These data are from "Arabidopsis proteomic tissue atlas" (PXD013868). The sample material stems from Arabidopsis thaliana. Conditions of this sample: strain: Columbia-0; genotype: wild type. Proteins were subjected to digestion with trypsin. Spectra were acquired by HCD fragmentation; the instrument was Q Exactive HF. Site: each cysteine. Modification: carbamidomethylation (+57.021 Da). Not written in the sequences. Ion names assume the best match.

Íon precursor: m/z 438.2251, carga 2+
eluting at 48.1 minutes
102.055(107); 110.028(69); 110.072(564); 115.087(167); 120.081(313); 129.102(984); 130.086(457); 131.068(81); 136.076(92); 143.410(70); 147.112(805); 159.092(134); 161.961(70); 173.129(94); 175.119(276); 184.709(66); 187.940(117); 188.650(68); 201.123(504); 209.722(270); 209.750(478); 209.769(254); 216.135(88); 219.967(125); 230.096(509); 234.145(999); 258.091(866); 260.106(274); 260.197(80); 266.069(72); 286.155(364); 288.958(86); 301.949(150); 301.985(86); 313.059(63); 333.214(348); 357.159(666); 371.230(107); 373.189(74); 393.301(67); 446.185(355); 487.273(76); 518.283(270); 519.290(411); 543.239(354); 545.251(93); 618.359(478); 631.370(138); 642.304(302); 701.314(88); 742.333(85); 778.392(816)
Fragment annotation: 147.112 (y1), 234.145 (y2), 333.214 (y3), 519.290 (y4), 618.359 (y5), 778.392 (y6), 258.091 (b2), 357.159 (b3), 543.239 (b4), 642.304 (b5), 129.102 (y1-H2O), 130.086 (y1-NH3), 216.135 (y2-H2O), 230.096 (a2), 260.106 (CV internal), 286.155 (VW internal), 373.189 (WVS internal), 446.185 (CVW internal), 545.251 (CVWV internal), 159.092 (imm W)
First choice: PCVWVSK
Certainty: near certain
Other candidates: nothing close
Monoisotopic mass: 874.4371 Da | Precursor error: -1.7 ppm | Matched intensity: 65% | Backbone bonds with an ion: 6 of 6 | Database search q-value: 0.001 | Cleavage: one end was not made by the enzyme